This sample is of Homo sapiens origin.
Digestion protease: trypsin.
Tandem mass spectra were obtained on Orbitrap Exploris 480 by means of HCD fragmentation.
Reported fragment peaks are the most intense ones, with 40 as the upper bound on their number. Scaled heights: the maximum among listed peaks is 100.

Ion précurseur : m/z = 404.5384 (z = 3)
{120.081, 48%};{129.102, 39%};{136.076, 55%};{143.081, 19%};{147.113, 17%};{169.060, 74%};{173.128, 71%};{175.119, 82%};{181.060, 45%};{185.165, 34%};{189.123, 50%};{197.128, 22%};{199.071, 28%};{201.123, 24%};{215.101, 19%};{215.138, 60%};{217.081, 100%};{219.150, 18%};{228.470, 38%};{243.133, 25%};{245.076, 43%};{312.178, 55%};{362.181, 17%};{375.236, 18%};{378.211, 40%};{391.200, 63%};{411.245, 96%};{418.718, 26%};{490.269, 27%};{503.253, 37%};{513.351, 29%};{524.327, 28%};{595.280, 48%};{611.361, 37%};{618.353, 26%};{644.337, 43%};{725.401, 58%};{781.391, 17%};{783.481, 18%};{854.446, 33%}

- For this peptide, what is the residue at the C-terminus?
  Arginine, i.e. R.

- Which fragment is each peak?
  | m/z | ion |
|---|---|
| 217.08 | a2 |
| 411.25 | y3 |
| 175.12 | y1 |
| 725.40 | y6 |
| 312.18 | y2 |
| 245.08 | b2 |
| 611.36 | y5 |
| 854.45 | y7 |
| 524.33 | y4 |
| 418.72 | y7-H2O++ |

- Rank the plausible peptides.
  DEIENSIVHR (confidence 0.99)

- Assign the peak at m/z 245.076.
  The peak at m/z 245.076 comes from b2, that is, the first 2 residues (DE), charge 1+.